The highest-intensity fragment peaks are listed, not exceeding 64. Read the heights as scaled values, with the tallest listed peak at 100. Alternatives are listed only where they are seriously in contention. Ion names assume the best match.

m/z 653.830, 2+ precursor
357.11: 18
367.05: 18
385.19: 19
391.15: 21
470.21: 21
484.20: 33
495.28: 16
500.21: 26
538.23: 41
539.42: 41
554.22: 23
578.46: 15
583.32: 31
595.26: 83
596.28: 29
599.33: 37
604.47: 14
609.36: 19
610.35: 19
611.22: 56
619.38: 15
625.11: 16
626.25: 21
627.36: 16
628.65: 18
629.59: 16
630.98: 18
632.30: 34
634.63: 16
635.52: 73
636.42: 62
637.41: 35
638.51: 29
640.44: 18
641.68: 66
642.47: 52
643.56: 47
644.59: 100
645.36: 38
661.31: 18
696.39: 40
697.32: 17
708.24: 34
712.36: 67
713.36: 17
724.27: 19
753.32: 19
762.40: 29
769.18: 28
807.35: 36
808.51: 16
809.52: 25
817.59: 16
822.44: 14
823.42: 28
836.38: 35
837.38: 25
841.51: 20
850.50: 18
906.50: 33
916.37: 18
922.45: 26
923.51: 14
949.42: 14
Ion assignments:
- y3 +TDR, 391.15
- y4 +Y, 554.22
- y5 +G, 611.22
- y6 +L, 724.27
- y7 +V, 823.42
- y8 +V, 922.45
- b4, 385.19
- b5 +V, 484.20
- b7 +VL, 696.39
- b8 +G, 753.32
- b9 +Y, 916.37
- b4-H2O, 367.05
- a4, 357.11
- b6 or y11(2+), 583.32
- precursor-H2O(2+), 644.59
- b7 M+1, 697.32
- y8 M+1, 923.51
Candidate: (+26)-DGSVVVLGYTDR 75%

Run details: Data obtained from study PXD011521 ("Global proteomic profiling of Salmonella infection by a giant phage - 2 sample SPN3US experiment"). Proteolytic enzyme: trypsin. The experiment used LTQ Orbitrap Velos as its mass spectrometer. The fragment scans are low resolution (about ±0.5 m/z).